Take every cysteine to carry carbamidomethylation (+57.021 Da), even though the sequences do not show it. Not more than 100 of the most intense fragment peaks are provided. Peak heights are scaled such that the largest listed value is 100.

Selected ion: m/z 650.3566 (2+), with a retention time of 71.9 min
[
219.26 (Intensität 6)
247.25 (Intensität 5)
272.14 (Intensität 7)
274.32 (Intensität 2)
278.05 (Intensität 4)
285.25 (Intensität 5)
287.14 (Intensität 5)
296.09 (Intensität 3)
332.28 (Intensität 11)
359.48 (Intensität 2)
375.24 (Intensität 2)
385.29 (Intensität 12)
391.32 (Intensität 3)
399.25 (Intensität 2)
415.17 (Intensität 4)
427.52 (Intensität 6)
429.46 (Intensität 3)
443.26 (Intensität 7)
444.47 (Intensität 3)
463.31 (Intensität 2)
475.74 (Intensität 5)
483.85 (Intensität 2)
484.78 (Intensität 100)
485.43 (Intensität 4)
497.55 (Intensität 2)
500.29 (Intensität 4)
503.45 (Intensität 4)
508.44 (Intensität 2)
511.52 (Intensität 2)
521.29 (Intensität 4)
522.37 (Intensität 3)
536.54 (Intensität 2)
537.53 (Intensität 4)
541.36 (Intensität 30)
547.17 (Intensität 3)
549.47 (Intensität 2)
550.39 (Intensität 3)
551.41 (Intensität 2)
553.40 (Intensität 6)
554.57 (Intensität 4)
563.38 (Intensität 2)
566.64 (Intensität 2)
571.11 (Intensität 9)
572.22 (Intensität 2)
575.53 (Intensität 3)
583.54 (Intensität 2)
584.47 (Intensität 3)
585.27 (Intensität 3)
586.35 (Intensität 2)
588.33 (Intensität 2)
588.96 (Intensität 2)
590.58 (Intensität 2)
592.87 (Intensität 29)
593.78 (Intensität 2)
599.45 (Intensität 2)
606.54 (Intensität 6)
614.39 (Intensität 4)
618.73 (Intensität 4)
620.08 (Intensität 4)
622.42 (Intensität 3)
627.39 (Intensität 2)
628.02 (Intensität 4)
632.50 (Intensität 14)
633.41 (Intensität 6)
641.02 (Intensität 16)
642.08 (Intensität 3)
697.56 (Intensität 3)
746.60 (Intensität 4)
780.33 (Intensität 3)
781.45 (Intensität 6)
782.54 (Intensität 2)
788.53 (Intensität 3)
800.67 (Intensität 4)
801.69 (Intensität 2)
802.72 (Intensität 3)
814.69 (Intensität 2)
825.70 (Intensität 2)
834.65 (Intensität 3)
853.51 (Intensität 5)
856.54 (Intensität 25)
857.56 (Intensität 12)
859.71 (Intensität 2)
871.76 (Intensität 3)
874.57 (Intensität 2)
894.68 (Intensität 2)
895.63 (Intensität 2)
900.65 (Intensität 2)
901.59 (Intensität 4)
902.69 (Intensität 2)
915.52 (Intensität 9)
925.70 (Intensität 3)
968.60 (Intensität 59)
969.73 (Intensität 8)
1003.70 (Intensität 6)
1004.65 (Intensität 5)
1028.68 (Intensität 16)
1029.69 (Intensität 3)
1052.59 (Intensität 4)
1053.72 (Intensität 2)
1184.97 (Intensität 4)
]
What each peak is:
* 385.29 = y3 +IRP
* 500.29 = y4 +D
* 599.45 = y5 +V
* 968.60 = y9
* 484.78 = y9++
* 541.36 = y10++ +L
* 219.26 = b2 +AF
* 332.28 = b3 +L
* 429.46 = b4 +P
* 915.52 = b9
* 1028.68 = b10 +I
* 592.87 = b11++ +R
* 853.51 = y8-H2O
* 969.73 = y9 isotope
* 1029.69 = b10 isotope
Match: AFLPGSQVDIRP
Conf.: 99%
Other possibilities: none
Formula: C59H94N16O17; Calculated monoisotopic mass: 1298.6983 Da; Mass error: +0.3 ppm; Share of listed intensity explained: 47%; Bonds covered: 8 of 11; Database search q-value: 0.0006; Protein match: Small ribosomal subunit protein bS1 (rpsA, Q1D5U8); Residues: 145-156; Organism: Myxococcus xanthus; Measured neutral mass: 1298.699 Da

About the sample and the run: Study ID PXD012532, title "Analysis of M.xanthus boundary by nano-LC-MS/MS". Biological source: Myxococcus xanthus DK 1622. Conditions of this sample: strain: DK1622; material: colony cells from interaction zone; medium: CTT agar (1.5%); pairing: wild type with wild type (non-boundary); genotype: wild type. Protease: trypsin. Instrument used: LTQ Orbitrap Velos. Fragmentation used: CID. Expect fragment mass errors of up to 0.5 m/z.